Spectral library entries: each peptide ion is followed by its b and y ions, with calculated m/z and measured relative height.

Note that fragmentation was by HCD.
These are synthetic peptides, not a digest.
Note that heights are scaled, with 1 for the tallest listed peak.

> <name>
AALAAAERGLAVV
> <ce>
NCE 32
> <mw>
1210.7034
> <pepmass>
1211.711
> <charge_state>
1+
- 1094.632 <0.76> b12
- 995.563 <0.35> b11
- 956.552 <0.12> y10
- 924.526 <0.15> b10
- 885.515 <0.15> y9
- 814.478 <0.12> y8
- 811.442 <0.19> b9
- 754.421 <0.95> b8
- 743.441 <0.12> y7
- 614.398 <1.00> y6
- 598.320 <0.29> b7
- 469.277 <0.46> b6
- 398.240 <0.68> b5
- 327.203 <0.59> b4
- 256.166 <0.37> b3
- 143.081 <0.04> b2

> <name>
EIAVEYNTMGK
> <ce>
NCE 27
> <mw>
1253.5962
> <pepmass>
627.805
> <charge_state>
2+
- 1012.477 <0.80> y9
- 941.440 <0.41> y8
- 920.436 <0.02> b8
- 842.371 <1.00> y7
- 713.329 <0.42> y6
- 550.265 <0.11> y5
- 542.282 <0.02> b5
- 506.742 <0.03> y9++
- 471.223 <0.06> y8++
- 436.222 <0.06> y4
- 413.239 <0.05> b4
- 335.175 <0.07> y3
- 314.171 <0.21> b3
- 243.134 <0.28> b2
- 204.134 <0.09> y2
- 147.113 <0.13> y1

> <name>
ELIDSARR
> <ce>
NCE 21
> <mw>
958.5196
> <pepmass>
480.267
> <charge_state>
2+
- 785.415 <0.31> b7
- 717.400 <0.15> y6
- 604.316 <0.21> y5
- 489.289 <0.63> y4
- 415.746 <0.70> y7++
- 359.204 <0.23> y6++
- 356.218 <0.05> b3
- 302.662 <0.05> y5++
- 245.148 <1.00> y4++
- 243.134 <0.30> b2
- 175.119 <0.35> y1

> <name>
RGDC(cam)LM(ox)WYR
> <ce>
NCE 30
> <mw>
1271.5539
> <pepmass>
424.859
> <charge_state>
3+
- 749.307 <0.07> b6
- 671.297 <0.25> y4
- 602.271 <0.45> b5
- 524.262 <0.79> y3
- 489.187 <1.00> b4
- 338.182 <0.28> y2
- 336.152 <0.01> y4++
- 329.157 <0.38> b3
- 301.639 <0.01> b5++
- 245.097 <0.03> b4++
- 175.119 <0.27> y1

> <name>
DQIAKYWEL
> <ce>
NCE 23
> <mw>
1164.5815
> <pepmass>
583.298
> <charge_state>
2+
- 1034.494 <0.36> b8
- 922.503 <0.64> y7
- 905.452 <0.31> b7
- 809.419 <0.64> y6
- 738.382 <0.13> y5
- 719.372 <0.10> b6
- 610.287 <0.03> y4
- 556.309 <0.02> b5
- 517.751 <0.15> b8++
- 461.755 <0.02> y7++
- 453.229 <0.03> b7++
- 447.224 <0.04> y3
- 428.214 <0.09> b4
- 357.177 <0.23> b3
- 261.145 <0.08> y2
- 244.093 <1.00> b2
- 132.102 <0.30> y1

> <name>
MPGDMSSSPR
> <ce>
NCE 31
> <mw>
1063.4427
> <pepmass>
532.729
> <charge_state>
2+
- 933.409 <0.28> y9
- 836.357 <0.36> y8
- 779.335 <0.09> y7
- 664.308 <0.14> y6
- 533.268 <0.13> y5
- 532.189 <0.01> b5
- 467.208 <1.00> y9++
- 446.236 <0.05> y4
- 401.149 <0.06> b4
- 359.204 <0.02> y3
- 286.122 <0.02> b3
- 272.172 <0.02> y2
- 229.101 <0.03> b2
- 175.119 <0.01> y1

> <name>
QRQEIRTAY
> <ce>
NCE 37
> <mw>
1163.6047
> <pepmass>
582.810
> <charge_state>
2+
- 880.452 <0.73> y7
- 752.394 <0.39> y6
- 655.352 <0.37> b5
- 623.351 <0.93> y5
- 542.268 <1.00> b4
- 518.780 <0.16> y8++
- 510.267 <0.49> y4
- 492.273 <0.76> b8++
- 456.754 <0.24> b7++
- 440.730 <0.01> y7++
- 413.226 <0.12> b3
- 406.230 <0.50> b6++
- 354.166 <0.06> y3
- 328.180 <0.01> b5++
- 285.167 <0.32> b2
- 271.638 <0.06> b4++
- 253.118 <0.23> y2
- 182.081 <0.67> y1

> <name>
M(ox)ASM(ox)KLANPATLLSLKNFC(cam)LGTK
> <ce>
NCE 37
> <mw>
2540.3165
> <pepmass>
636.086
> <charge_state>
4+
- 1494.835 <0.10> y13
- 1393.787 <0.07> y12
- 1280.703 <0.30> y11
- 1167.619 <0.67> y10
- 1080.587 <0.26> y9
- 967.503 <0.58> y8
- 924.506 <0.10> y17++
- 888.987 <0.05> y16++
- 879.406 <0.22> b8
- 839.408 <1.00> y7
- 831.966 <0.51> y15++
- 783.440 <0.27> y14++
- 765.363 <0.27> b7
- 747.921 <0.50> y13++
- 725.365 <0.42> y6
- 697.397 <0.19> y12++
- 694.326 <0.14> b6
- 640.855 <0.37> y11++
- 584.313 <0.37> y10++
- 581.242 <0.10> b5
- 578.297 <0.41> y5
- 574.776 <0.04> b11++
- 554.980 <0.17> y15+++
- 540.797 <0.11> y9++
- 524.252 <0.05> b10++
- 488.733 <0.07> b9++
- 484.255 <0.23> y8++
- 453.147 <0.09> b4
- 440.207 <0.07> b8++
- 418.266 <0.27> y4
- 383.185 <0.04> b7++
- 347.667 <0.05> b6++
- 306.112 <0.06> b3
- 305.182 <0.54> y3
- 291.125 <0.04> b5++
- 248.160 <0.24> y2
- 219.080 <0.39> b2
- 147.113 <0.39> y1

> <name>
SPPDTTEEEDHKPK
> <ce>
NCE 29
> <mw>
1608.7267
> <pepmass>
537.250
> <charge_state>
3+
- 761.855 <0.02> y13++
- 713.328 <1.00> y12++
- 664.802 <0.05> y11++
- 607.288 <0.07> y10++
- 509.319 <0.03> y4
- 397.172 <0.02> b4
- 372.261 <0.02> y3
- 244.166 <0.06> y2
- 185.092 <0.20> b2

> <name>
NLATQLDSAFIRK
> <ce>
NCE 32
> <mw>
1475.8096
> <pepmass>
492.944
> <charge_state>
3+
- 1178.653 <0.01> y10
- 1077.605 <0.16> y9
- 949.547 <0.79> y8
- 836.462 <1.00> y7
- 756.389 <0.01> b7
- 721.436 <0.69> y6
- 681.891 <0.06> y12++
- 641.362 <0.01> b6
- 634.404 <0.27> y5
- 625.349 <0.75> y11++
- 589.830 <0.53> y10++
- 563.366 <0.46> y4
- 539.306 <0.26> y9++
- 528.278 <0.02> b5
- 475.277 <0.24> y8++
- 418.735 <0.11> y7++
- 416.298 <0.21> y3
- 400.219 <0.02> b4
- 361.221 <0.20> y6++
- 317.705 <0.05> y5++
- 303.214 <0.18> y2
- 299.171 <0.16> b3
- 282.187 <0.10> y4++
- 228.134 <0.50> b2
- 147.113 <0.06> y1

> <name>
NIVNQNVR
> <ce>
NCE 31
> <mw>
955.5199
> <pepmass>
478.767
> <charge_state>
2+
- 842.484 <0.01> y7
- 729.400 <1.00> y6
- 630.332 <0.44> y5
- 516.289 <0.07> y4
- 388.230 <0.04> y3
- 365.204 <0.01> y6++
- 327.203 <0.04> b3
- 315.670 <0.01> y5++
- 274.187 <0.01> y2
- 228.134 <0.20> b2
- 175.119 <0.05> y1